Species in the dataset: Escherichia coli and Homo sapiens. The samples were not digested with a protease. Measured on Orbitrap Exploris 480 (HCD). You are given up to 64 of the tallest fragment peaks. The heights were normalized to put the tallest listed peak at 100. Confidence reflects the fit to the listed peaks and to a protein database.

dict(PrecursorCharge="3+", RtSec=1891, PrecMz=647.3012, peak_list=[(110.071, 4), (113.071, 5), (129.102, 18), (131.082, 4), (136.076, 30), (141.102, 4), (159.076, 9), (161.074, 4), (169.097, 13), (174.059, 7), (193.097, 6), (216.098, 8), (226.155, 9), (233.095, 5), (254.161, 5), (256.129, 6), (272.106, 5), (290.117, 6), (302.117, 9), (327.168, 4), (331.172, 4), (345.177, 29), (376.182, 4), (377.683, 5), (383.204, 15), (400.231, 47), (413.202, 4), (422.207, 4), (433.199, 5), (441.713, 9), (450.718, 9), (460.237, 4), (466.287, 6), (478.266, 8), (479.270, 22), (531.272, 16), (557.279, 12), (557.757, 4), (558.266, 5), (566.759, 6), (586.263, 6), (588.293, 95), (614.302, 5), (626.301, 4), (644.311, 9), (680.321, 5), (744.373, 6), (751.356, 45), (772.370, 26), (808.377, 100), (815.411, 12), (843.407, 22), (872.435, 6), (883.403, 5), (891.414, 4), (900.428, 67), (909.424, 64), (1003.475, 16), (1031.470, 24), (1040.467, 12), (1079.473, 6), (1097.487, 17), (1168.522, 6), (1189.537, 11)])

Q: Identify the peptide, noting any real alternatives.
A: GTNRGASQAGMTGYGMPRQ
Posterior probability: 99%

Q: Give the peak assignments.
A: 400.231 -> y_3, 531.272 -> y_4, 588.293 -> y_5, 751.356 -> y_6, 376.182 -> y_6^2+, 808.377 -> y_7, 909.424 -> y_8, 1040.467 -> y_9, 1097.487 -> y_10, 1168.522 -> y_11, 891.414 -> y_17^2+, 159.076 -> b_2, 557.279 -> b_6, 644.311 -> b_7, 772.370 -> b_8, 843.407 -> b_9, 422.207 -> b_9^2+, 900.428 -> b_10, 450.718 -> b_10^2+, 1031.470 -> b_11, 566.759 -> b_12^2+, 1189.537 -> b_13, 383.204 -> y_3-NH3, 1079.473 -> y_10-H2O, 626.301 -> b_7-H2O, 377.683 -> b_8-H2O^2+, 413.202 -> b_9-H2O^2+, 883.403 -> b_10-NH3, 441.713 -> b_10-H2O^2+, 557.757 -> b_12-H2O^2+, 586.263 -> b_13-H2O^2+, 131.082 -> a_2, 744.373 -> a_8, 815.411 -> a_9, 872.435 -> a_10, 1003.475 -> a_11, 216.098 -> internal TN, 233.095 -> internal MT, 254.161 -> internal PR, 272.106 -> internal GMT-H2O, 290.117 -> internal GMT, 136.076 -> imm Y

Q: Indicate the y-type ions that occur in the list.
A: y3, y4, y5, y6, y7, y8, y9, y10, y11 and y17.

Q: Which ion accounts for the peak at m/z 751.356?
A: Peak m/z 751.356 -> y_6: the last 6 residues (YGMPRQ), charge 1+.